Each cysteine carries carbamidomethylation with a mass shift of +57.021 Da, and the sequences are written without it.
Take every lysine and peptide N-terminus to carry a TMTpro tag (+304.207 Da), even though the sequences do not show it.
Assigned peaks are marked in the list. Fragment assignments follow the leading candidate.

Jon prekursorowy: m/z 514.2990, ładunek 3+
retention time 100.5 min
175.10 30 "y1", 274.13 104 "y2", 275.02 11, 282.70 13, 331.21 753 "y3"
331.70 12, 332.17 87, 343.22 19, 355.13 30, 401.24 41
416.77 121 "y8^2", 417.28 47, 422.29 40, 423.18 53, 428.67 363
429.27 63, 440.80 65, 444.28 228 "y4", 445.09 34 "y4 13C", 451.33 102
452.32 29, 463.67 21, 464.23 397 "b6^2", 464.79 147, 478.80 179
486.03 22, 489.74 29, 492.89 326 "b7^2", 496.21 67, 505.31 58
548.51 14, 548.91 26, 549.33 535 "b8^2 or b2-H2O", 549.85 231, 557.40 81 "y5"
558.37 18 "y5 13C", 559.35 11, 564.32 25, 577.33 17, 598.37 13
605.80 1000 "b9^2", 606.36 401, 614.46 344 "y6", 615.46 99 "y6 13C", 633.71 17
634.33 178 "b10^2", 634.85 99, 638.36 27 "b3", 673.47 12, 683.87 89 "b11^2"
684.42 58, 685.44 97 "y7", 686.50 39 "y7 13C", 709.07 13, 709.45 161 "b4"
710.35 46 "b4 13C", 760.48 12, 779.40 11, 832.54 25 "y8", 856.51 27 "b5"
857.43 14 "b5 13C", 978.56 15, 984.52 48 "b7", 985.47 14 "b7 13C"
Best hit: FDAAFAGLLGVR
Confidence: 99%
PTMs: only the fixed ones | Molecular formula: C66[13C]7H114N16[15N]2O18 | Precursor mass error: +1.1 ppm | Explained intensity: 66% | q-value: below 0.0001 | Protein's organism: Streptomyces formicae | Observed mass: 1539.875 Da | Residues whose order the peaks leave open: F1-A3

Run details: Species of origin: Streptomyces formicae. Experimental condition: material: whole-cell biomass; medium: SFM agar; time: 5 days growth. Enzyme: trypsin. How were the spectra acquired? On Orbitrap Eclipse, using CID. Fragment masses are of low resolution, good to about 0.5 m/z.